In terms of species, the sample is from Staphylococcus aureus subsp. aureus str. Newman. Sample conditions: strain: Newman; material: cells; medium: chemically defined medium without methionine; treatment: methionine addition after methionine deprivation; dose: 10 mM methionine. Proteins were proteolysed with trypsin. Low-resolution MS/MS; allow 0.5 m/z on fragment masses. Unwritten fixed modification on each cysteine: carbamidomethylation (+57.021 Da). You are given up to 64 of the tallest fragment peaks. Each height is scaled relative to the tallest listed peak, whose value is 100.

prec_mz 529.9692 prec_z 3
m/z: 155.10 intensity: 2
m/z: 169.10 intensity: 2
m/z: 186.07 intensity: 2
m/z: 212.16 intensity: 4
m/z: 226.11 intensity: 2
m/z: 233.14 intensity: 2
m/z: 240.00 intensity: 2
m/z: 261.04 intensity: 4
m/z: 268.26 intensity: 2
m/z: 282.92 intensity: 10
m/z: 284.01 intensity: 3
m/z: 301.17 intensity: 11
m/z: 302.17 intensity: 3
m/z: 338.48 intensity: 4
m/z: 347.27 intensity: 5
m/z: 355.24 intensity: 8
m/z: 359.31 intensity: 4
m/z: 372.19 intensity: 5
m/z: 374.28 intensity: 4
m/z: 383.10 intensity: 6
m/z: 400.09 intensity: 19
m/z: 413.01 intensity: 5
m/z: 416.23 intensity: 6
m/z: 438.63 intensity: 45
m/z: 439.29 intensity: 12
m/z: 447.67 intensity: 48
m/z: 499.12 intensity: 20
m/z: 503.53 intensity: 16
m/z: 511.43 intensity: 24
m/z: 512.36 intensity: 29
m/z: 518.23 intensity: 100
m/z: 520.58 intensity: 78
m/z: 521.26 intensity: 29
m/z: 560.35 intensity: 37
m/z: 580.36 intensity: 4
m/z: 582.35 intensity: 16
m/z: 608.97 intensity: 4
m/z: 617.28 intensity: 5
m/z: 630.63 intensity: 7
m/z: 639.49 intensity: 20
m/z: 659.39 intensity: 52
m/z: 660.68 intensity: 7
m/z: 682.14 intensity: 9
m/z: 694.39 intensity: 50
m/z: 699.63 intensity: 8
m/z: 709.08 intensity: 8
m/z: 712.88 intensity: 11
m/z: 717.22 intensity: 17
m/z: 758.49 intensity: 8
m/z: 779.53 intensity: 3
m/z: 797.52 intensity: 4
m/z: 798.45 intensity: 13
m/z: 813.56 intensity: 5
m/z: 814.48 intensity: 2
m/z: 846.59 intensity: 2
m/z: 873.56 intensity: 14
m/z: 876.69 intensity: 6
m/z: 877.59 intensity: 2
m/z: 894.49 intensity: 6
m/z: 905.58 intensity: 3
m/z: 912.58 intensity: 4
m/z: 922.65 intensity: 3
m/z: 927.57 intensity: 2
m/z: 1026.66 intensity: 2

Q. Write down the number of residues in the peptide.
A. The peptide is 14 residues long.

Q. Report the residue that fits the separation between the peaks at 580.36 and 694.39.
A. Gap: 114.03 | Match: asparagine (N) | Residue mass: 114.04

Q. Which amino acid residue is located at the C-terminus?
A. Lysine, K.

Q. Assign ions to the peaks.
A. 155.10: y1; 268.26: y2; 355.24: y3; 447.67: y8(2+); 503.53: b9(2+); 580.36: b5; 582.35: y5; 617.28: b11(2+); 694.39: b6; 717.22: b13(2+); 797.52: y7; 894.49: y8; 905.58: b8

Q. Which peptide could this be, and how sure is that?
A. R[+10.0083]QAITNPNTVQSIK[+8.0142] - 0.99

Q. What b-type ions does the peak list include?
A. b5, b6, b8, b9, b11 and b13.